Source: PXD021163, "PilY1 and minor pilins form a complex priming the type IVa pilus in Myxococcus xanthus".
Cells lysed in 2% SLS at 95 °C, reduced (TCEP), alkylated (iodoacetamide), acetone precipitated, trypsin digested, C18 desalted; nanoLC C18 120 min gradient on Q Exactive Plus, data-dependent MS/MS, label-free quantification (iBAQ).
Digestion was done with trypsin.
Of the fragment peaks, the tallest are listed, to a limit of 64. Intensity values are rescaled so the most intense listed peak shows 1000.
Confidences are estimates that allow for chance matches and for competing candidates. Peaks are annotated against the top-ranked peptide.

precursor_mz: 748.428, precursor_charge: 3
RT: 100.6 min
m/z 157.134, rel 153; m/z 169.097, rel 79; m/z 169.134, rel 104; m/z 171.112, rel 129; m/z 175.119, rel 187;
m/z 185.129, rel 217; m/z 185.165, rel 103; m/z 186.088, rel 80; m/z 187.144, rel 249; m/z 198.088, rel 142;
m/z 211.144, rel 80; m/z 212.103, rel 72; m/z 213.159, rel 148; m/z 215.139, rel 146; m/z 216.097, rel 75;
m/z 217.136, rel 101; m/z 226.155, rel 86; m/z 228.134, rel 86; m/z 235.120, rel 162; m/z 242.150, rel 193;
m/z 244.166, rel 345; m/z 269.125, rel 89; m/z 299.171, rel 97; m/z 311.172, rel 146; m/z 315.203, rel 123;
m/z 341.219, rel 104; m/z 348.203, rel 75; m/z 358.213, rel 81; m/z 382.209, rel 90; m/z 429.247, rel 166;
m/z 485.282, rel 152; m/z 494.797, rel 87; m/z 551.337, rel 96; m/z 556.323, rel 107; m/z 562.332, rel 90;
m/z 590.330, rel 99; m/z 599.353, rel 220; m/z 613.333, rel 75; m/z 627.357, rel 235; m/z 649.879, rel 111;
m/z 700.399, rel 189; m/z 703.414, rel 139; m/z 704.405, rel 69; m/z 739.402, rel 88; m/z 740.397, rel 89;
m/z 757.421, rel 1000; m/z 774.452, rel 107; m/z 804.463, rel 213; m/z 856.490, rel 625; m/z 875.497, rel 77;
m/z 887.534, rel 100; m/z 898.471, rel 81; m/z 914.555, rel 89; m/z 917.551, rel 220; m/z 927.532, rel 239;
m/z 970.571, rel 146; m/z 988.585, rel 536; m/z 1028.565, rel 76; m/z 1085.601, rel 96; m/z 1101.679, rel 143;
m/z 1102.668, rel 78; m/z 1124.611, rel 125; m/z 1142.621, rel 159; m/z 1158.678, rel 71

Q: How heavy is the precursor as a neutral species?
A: First m/z − 1.00728, then × 3: 2242.262 Da.

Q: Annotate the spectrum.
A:
244.166,y2+
315.203,y3+
429.247,y4+
599.353,y6+
700.399,y7+
757.421,y8+
856.490,y9+
927.532,y10+
1028.565,y11+
1085.601,y12+
1142.621,y13+
215.139,b2+
562.332,b5+
804.463,b7+
917.551,b8+
988.585,b9+
494.797,b9++
1101.679,b10+
551.337,b10++
1158.678,b11+
226.155,y2-H2O+
739.402,y8-H2O+
740.397,y8-NH3+
1124.611,y13-H2O+
970.571,b9-H2O+
649.879,b13-H2O++
187.144,a2+
157.134,int LA-CO
169.097,int AP
171.112,int LG
185.129,int LA
186.088,int NA
198.088,int GGT-H2O
211.144,int LP
216.097,int GGT
228.134,int LN
235.120,int PH
242.150,int ALG
299.171,int LNA
348.203,int LPH
590.330,int PHLLE
703.414,int PHLLEL

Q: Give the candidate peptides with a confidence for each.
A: TLPHLLELALGGTAVGTGLNAPK
Confidence in the match: firm
Close rivals: none found

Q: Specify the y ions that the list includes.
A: y2, y3, y4, y6, y7, y8, y9, y10, y11, y12 and y13.